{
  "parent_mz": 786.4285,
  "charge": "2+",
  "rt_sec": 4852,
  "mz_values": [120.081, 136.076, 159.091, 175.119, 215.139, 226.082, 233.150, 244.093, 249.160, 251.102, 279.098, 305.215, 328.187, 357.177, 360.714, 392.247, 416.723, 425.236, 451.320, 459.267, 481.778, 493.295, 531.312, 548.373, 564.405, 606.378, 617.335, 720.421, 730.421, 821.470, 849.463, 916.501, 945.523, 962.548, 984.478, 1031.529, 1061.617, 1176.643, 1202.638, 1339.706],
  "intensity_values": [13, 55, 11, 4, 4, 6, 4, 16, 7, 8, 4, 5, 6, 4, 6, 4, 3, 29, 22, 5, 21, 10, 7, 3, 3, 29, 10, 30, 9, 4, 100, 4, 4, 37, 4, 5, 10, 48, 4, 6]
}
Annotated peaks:
233.150: y2
392.247: b1
493.295: b2
606.378: b3
720.421: b4
849.463: b5
962.548: b6
1061.617: b7
1176.643: b8
1339.706: b9
215.139: y2-H2O
945.523: b6-NH3
821.470: a5
226.082: int NE-H2O
244.093: int NE
251.102: int DY-CO
279.098: int DY
328.187: int LVD
357.177: int LNE
136.076: immonium Y
305.215: whole tag
Possible sequences:
* [+304.2071]-STLNELVDYIT, near certain, 99%
Modifications: a TMTpro tag on the N-terminus
Molecular formula: C64[13C]7H115N13[15N]2O24
Error: +0.6 ppm
Matched intensity: 70%
Cleavages seen: 9 of 10
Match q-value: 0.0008

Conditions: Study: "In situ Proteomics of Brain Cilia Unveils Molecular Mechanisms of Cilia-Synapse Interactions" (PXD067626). The sample was sourced from Mus musculus. Sample conditions: extract: streptavidin-enriched biotinylated proteins; fraction: fraction 5. Proteins were subjected to digestion with trypsin. Fragmentation mode: HCD.